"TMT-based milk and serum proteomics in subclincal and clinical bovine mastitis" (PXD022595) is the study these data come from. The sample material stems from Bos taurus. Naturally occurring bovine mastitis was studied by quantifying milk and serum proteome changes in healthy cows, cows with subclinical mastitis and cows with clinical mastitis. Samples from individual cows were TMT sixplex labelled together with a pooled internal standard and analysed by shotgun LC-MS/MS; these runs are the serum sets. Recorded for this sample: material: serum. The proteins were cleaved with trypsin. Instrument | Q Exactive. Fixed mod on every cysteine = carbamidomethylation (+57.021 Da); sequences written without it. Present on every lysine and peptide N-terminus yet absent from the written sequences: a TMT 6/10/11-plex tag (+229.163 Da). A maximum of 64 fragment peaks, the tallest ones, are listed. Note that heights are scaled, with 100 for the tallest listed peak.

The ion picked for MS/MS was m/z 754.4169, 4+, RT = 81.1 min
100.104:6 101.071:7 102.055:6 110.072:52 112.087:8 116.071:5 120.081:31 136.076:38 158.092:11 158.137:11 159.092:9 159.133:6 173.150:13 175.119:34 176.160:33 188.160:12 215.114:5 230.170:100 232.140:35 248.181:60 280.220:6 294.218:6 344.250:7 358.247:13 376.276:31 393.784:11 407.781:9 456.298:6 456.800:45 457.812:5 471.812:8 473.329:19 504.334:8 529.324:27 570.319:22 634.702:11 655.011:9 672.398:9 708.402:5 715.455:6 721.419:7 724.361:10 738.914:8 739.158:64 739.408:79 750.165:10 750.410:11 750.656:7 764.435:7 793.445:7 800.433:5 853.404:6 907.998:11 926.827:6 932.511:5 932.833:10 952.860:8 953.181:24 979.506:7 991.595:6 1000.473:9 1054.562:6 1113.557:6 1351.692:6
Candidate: KQVQDQTEKELFESYIEGR
How sure: 99%
PTMs: only the fixed ones | Elemental formula: C125[13C]12H219N30[15N]3O42 | Mass error: +1.9 ppm | Intensity explained: 43% | Residues whose order the peaks leave open: Q6-E8, K9-E10, Y15-E17
Fragment assignments:
101.071 imm(Q)
102.055 imm(E)
112.087 imm(R-NH3)
120.081 imm(F)
136.076 imm(Y)
158.092 y1-NH3
175.119 y1
215.114 y2-NH3
230.170 intact tag
232.140 y2
294.218 b1++
358.247 b2++
407.781 b3++
471.812 b4++
529.324 b5++
634.702 b10+++
672.398 b11+++
708.402 b8++
721.419 b12+++
724.361 y6
750.165 p-NH3++++
750.410 p-NH3++++ isotope
750.656 p-NH3++++ 2nd isotope
764.435 b13+++
793.445 b14+++
800.433 y11++
853.404 y7
979.506 y14++
1000.473 y8
1113.557 y9